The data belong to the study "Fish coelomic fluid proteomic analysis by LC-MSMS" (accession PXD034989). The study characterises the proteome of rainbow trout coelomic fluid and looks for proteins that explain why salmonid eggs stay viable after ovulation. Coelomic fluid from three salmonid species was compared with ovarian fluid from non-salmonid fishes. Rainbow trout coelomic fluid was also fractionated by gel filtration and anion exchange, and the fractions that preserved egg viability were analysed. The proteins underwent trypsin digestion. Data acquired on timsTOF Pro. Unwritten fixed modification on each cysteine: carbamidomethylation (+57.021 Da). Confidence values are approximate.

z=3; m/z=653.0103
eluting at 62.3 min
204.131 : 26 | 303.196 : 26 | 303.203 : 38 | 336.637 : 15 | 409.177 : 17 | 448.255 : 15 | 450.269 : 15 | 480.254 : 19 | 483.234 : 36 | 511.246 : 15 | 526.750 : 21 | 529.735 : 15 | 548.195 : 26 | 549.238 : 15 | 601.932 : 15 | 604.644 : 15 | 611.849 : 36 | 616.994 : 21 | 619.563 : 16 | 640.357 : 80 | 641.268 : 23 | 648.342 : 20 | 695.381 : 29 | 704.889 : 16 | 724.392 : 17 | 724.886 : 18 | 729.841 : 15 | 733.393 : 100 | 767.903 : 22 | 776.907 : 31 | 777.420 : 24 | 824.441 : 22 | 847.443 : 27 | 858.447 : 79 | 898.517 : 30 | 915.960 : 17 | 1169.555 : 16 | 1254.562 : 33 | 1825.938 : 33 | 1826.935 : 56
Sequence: LQYSGEGPVQHTLMLVGK
Confidence: confident
Mods: none
Theoretical neutral mass: 1956.0139 Da
Error: -2.5 ppm
Bonds covered: 9 of 17
Protein match: Zgc:152830 (LOC115200316, A0A674EQP9)
Residues: 720-737
Neutral mass: 1956.009 Da
Residues the ladder does not order: L1-Q2, P8-Q10, H11-L15, G17-K18
Fragment matches: [(204.131, "y2"), (303.203, "y3"), (480.254, "internal QHTL"), (483.234, "internal HTLM"), (611.849, "y11++"), (640.357, "y12++"), (704.889, "y13++"), (724.392, "y14-H2O++"), (724.886, "y14-NH3++"), (733.393, "y14++"), (767.903, "y15-H2O++"), (776.907, "y15++"), (858.447, "y16++"), (898.517, "y8"), (1825.938, "y17-H2O"), (1826.935, "y17-NH3")]